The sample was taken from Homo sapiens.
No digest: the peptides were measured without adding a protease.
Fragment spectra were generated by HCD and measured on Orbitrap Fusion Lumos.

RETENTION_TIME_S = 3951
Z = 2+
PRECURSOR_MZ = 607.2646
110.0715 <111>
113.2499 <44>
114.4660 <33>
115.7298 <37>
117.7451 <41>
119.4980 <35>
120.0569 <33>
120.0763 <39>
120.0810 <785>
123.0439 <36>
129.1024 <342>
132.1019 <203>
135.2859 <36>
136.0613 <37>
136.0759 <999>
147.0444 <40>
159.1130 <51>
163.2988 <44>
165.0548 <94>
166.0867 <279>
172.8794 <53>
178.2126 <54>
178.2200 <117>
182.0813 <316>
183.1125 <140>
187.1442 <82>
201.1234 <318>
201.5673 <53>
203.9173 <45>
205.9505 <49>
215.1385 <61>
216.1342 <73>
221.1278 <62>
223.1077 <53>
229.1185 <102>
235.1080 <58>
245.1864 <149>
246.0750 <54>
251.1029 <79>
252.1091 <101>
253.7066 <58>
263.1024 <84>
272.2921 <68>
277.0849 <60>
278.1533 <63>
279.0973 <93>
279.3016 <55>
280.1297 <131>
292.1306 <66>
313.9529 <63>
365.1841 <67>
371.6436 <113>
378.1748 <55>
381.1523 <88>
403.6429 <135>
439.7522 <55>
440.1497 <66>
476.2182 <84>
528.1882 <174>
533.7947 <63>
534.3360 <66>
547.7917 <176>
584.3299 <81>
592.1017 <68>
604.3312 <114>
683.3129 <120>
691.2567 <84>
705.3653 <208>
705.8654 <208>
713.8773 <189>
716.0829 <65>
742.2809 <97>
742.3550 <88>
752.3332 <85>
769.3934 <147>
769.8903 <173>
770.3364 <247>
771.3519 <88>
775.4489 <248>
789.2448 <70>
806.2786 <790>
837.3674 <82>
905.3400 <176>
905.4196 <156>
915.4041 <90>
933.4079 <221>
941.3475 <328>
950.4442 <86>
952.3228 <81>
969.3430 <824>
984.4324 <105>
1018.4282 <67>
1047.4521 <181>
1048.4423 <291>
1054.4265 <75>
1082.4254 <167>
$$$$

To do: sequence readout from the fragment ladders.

Since the precursor at m/z 607.2646 has charge 2+, its neutral mass is 1212.515 Da.

Take a proton (1.007) as the start and read the b series from the N-terminus:
b2 252.1091: +251.1018 = possibly H + N (order not shown)
b3 381.1523: +129.0432 = E
b4 528.1882: +147.0359 = M(+15.99)
b5 691.2567: +163.0685 = Y
b6 806.2786: +115.0219 = D
b7 969.3430: +163.0644 = Y
b8 1082.4254: +113.0824 = L/I
The last b ion falls 113.09 short of MH+ minus water, which corresponds to L/I

Partial sequence: [gap 251.1018]EM(+15.99)YDYLL. Read L as L or I.

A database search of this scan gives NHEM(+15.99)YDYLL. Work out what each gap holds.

251.1018: NH, 251.102 by calculation
Whole peptide: calculated 1212.512 Da, measured 1212.515.

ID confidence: very strong
Fragment ions: 136.08 Y immonium | 969.34 b(7) | 806.28 b(6) | 941.35 a(7) | 132.10 y(1) | 905.34 b(7)-CH4SO | 528.19 b(4) | 1082.43 b(8) | 245.19 y(2) | 403.64 b(6)^2 | 110.07 H immonium | 252.11 b(2) | 742.28 b(6)-CH4SO | 381.15 b(3) | 691.26 b(5) | 952.32 b(7)-NH3 | 1054.43 a(8) | 789.24 b(6)-NH3 | 1018.43 b(8)-CH4SO | 440.15 int. EM(+15.99)Y